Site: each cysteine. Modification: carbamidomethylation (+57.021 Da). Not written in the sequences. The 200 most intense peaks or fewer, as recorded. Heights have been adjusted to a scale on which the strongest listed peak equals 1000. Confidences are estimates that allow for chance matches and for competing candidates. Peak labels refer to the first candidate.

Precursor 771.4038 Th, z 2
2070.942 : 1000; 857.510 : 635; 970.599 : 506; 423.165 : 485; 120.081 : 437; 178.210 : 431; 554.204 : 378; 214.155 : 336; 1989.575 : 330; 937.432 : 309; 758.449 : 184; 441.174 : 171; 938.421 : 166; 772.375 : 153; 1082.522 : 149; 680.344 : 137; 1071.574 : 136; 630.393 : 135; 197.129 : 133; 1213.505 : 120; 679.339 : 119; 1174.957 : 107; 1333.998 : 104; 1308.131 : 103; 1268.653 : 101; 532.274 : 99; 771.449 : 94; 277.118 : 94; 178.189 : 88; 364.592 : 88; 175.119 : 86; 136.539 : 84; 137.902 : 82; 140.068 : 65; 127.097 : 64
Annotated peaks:
630.39: y5+
758.45: y6+ +Q
857.51: y7+ +V
970.60: y8+ +L
441.17: b5+
423.17: b5-H2O+
554.20: b6-H2O+
Potential peptides:
- (-17.03)-QQGGSMLVQLQELK, 0.90
PTMs: cyclisation to pyroglutamate on the N-terminus; Monoisotopic mass: 1540.7919 Da; Precursor mass error: +0.7 ppm; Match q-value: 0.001; Source protein: Structural maintenance of chromosomes protein (LOC113492451, A0A7E5VBM4); Protein positions: 666-679; Taxon: Trichoplusia ni; Precursor neutral mass: 1540.793 Da; Residues the ladder does not order: Q1-S5, L10-K14

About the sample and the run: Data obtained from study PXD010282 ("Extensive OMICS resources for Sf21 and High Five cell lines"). The study covers Spodoptera frugiperda and Trichoplusia ni. Experimental condition: strain: High Five; material: cells; extract: tryptic peptides, high pH reversed-phase prefractionated; method: MaxQuant Andromeda peak list, HCD FTMS. The peptides result from digestion with trypsin. The peak lists were processed by MaxQuant, which moves fragments of known charge to their 1+ m/z.